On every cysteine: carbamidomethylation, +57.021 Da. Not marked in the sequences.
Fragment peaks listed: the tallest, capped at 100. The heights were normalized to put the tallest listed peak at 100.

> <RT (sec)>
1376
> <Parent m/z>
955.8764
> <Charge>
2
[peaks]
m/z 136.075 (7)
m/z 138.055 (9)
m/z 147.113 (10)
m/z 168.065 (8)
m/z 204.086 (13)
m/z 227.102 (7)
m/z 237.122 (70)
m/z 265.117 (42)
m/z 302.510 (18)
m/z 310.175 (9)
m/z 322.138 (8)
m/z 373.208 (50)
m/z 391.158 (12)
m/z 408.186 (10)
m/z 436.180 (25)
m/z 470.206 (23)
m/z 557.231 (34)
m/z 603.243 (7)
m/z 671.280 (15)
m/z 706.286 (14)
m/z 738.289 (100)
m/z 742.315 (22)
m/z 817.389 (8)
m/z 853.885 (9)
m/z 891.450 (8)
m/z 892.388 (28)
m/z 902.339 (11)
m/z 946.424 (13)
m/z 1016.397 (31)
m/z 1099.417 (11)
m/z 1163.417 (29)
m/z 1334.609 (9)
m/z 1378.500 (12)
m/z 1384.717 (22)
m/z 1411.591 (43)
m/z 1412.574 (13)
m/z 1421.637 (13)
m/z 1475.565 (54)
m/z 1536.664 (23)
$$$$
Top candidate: TYGNPSQM[Oxidation]NCANSCYK
Confidence: very high, 99%
Other candidates: none
Chemical formula: C76H115N23O29S3 | Calculated monoisotopic mass: 1909.7393 Da | Bonds covered: 13 of 15 | Measured neutral mass: 1909.738 Da | Residues whose order the peaks leave open: T1-Y2, S6-Q7
Identified fragments:
136.075  imm Y
147.113  y1
237.122  a2
265.117  b2
310.175  y2
322.138  b3
408.186  a4
436.180  b4
470.206  y3
557.231  y4
603.243  b6-NH3
671.280  y5
706.286  y12-CH4SO²⁺
738.289  y12²⁺
742.315  y6
902.339  y7
1016.397  y8
1163.417  y9
1378.500  y11
1475.565  y12

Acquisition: Sample species: Nasonia vitripennis. Proteins were subjected to digestion with trypsin. Analysis was carried out on Q Exactive HF.